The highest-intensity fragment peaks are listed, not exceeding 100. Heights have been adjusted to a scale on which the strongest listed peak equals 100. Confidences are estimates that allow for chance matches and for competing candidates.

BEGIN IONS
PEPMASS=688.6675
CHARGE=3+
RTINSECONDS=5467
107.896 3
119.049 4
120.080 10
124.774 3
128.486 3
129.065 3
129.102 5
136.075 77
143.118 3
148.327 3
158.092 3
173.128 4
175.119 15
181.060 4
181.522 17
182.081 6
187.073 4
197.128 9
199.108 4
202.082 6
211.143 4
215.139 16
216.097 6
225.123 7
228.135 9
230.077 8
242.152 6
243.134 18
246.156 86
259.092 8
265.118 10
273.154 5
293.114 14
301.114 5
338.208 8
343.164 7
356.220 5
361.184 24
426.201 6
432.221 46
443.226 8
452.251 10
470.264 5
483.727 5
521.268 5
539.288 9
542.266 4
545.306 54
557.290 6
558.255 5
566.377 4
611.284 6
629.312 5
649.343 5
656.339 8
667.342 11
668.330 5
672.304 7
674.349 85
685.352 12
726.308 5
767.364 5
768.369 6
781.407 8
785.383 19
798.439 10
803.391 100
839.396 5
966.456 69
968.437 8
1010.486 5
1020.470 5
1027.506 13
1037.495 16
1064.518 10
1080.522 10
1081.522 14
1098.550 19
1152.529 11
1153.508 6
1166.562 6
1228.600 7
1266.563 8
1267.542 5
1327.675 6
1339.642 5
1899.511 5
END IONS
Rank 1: ELLNSQLNDAYEELADAR
Conf.: confident
Calculated monoisotopic mass: 2062.9807 Da; Mass error: -0.0 ppm; Matched intensity: 80%; From protein: Uncharacterized protein (TGME49_222350, S8GJP0); Residues: 93-110; Taxon: Toxoplasma gondii; Observed mass: 2062.981 Da; Stretches of unproven order: E1-L2
Labelled peaks: 803.391 is y7; 246.156 is y2; 674.349 is y6; 136.075 is Imm-Y; 966.456 is y8; 545.306 is y5; 432.221 is y4; 361.184 is y3; 785.383 is y7-H2O; 1098.550 is b10; 243.134 is b2; 215.139 is a2; 1037.495 is y9; 175.119 is y1; 1081.522 is b10-NH3; 293.114 is internal-YE; 1027.506 is b9; 685.352 is b6; 667.342 is b6-H2O; 1152.529 is y10; 265.118 is internal-YE-CO; 798.439 is b7; 452.251 is b4-H2O; 539.288 is b5-H2O; 228.135 is internal-LN; 781.407 is b7-NH3; 259.092 is internal-EE; 656.339 is y6-H2O; 338.208 is b3-H2O; 230.077 is internal-ND; 1266.563 is y11; 443.226 is internal-LNSQ; 343.164 is internal-LND; 225.123 is b2-H2O; 202.082 is internal-NS; 242.152 is internal-QL; 557.290 is b5; 216.097 is internal-SQ; 273.154 is y5++; 1010.486 is b9-NH3; 1020.470 is y9-NH3; 356.220 is b3; 301.114 is internal-NDA; 483.727 is y8++; 668.330 is b6-NH3; 470.264 is b4; 187.073 is internal-DA; 158.092 is y1-NH3

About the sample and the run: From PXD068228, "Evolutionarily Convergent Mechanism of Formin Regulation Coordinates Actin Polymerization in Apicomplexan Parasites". The sample analysed here came from Toxoplasma gondii ME49. The sample: strain: ME49; extract: in-gel tryptic digest. The peptides result from digestion with trypsin. The mass spectrometer was Orbitrap Eclipse.